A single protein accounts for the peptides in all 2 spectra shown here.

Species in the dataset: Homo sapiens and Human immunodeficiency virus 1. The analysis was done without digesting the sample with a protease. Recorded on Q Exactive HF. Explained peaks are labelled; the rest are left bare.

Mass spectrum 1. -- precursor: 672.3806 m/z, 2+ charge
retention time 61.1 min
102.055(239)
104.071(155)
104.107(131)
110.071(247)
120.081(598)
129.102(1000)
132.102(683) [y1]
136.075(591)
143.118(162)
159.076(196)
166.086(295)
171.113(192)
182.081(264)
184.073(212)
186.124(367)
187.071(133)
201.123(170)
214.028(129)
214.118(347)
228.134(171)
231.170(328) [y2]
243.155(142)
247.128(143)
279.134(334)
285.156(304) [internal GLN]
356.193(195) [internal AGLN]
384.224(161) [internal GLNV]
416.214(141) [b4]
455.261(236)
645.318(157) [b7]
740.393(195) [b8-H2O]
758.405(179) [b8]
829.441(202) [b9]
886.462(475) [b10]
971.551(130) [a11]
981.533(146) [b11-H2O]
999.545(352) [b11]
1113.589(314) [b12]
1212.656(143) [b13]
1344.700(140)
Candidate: ATKDAGTIAGLNVL
P(correct): 0.99
Not ruled out: none

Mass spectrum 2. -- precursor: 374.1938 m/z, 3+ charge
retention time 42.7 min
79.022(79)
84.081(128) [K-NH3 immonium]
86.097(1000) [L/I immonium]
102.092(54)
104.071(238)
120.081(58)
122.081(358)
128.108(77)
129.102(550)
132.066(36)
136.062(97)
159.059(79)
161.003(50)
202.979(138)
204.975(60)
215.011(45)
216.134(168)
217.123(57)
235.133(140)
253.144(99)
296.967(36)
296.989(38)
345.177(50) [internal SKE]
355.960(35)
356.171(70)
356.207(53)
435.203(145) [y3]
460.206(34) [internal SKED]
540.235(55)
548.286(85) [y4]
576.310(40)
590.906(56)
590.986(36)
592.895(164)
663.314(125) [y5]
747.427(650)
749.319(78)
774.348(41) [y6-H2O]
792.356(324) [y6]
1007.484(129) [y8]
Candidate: LSKEDIERM
P(correct): 0.95
Not ruled out: none

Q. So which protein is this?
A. Heat shock cognate 71 kDa protein (HSPA8, P11142, Homo sapiens).

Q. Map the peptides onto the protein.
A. ATKDAGTIAGLNVL (157-170), LSKEDIERM (510-518).

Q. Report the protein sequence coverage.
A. Covered residues: 23/646 (4%).